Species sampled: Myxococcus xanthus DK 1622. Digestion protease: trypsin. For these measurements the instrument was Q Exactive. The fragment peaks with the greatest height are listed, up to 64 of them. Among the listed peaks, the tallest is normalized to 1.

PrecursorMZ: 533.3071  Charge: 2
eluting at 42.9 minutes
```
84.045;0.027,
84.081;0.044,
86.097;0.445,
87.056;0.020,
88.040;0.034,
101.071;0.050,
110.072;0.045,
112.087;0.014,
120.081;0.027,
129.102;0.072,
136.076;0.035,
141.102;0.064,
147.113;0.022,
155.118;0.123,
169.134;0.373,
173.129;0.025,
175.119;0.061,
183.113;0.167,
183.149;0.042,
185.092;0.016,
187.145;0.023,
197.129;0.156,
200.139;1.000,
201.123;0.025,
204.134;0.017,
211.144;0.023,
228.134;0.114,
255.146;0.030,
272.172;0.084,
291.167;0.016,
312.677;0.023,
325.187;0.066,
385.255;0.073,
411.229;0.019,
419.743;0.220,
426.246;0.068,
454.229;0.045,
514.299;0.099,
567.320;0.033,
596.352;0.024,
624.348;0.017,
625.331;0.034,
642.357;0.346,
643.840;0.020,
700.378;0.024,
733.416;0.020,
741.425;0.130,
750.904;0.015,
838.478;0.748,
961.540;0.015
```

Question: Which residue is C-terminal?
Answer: Arginine, written R.

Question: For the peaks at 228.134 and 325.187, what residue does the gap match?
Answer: A residue mass of 97.053, that of proline (P), matches the observed gap of 97.053.

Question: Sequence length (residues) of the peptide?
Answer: Residues: 9.

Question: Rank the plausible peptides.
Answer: NIPVQELPR (firm)

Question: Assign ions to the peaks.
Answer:
84.045: imm E-H2O
86.097: imm L/I
87.056: a(1)
101.071: imm Q
112.087: imm R-NH3
169.134: int. PV-CO
175.119: y(1)
183.149: int. IP-CO
197.129: int. PV
200.139: a(2)
211.144: int. IP
228.134: b(2)
255.146: y(2)-NH3
272.172: y(2)
312.677: y(5)-H2O++
325.187: b(3)
385.255: y(3)
411.229: y(7)-NH3++
419.743: y(7)++
454.229: int. PVQE
514.299: y(4)
624.348: y(5)-H2O
625.331: y(5)-NH3
642.357: y(5)
741.425: y(6)
838.478: y(7)

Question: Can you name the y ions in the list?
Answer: y1, y2, y3, y4, y5, y6 and y7.

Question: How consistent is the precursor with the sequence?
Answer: Compared with the calculated m/z (533.3062), the error amounts to +1.7 ppm.

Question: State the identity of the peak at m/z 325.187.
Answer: At m/z 325.187: b(3), corresponding to the first 3 residues (NIP), charge 1+.

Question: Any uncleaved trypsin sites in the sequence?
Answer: Zero.